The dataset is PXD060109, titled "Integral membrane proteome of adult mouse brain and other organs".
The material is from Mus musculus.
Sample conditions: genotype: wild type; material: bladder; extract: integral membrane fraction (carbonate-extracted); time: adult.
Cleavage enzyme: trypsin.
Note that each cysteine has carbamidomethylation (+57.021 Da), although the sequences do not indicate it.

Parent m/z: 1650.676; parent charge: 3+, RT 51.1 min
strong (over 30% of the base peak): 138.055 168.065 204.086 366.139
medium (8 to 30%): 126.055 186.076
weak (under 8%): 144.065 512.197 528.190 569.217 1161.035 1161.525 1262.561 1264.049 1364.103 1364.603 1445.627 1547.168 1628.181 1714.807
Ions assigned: nothing assigned
Candidate: unassigned
Observed mass: 4949.006 Da